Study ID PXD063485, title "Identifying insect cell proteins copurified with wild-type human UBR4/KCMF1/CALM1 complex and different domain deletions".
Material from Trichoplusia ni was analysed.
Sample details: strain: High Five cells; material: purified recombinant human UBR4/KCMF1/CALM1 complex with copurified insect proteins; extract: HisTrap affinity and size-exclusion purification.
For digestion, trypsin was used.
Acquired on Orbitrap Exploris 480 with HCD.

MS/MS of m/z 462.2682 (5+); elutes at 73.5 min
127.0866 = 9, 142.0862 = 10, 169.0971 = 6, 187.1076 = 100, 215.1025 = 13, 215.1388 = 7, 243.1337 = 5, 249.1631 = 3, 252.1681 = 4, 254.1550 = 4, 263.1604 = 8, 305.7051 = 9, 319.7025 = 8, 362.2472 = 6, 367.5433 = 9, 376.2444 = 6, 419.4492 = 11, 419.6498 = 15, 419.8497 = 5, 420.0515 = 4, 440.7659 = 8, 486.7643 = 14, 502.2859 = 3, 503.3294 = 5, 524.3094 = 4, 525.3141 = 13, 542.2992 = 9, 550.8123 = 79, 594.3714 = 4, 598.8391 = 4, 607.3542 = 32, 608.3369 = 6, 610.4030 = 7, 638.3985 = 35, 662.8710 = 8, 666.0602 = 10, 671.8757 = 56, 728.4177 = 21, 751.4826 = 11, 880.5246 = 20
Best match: DVPARVTLLELPNRTEIRSK 0.90
Elemental formula: C100H175N31O31
Theoretical neutral mass: 2306.3070 Da
Error: -1.0 ppm
Matched intensity: 77%
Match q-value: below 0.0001
Protein match: Eukaryotic translation initiation factor 3 subunit B (LOC113494682, A0A7E5VL21)
Taxon: Trichoplusia ni
Order not fixed by the main ion series: D1-V2, A4-L8, N13-E16, I17-K20
Matched peaks: 169.0971 is int. PA, 187.1076 is a2, 215.1025 is b2, 215.1388 is int. TL, 243.1337 is int. LE, 252.1681 is y4++, 367.5433 is y9+++, 419.4492 is y18^5, 419.6498 is y18^5 M+1, 419.8497 is y18^5 M+2, 420.0515 is y18^5 M+3, 502.2859 is y8++, 503.3294 is y4, 525.3141 is int. PARVT, 542.2992 is y9-NH3++, 550.8123 is y9++, 598.8391 is y10-NH3++, 607.3542 is y10++, 638.3985 is int. PARVTL, 662.8710 is y11-H2O++, 666.0602 is y17+++, 671.8757 is y11++, 728.4177 is y12++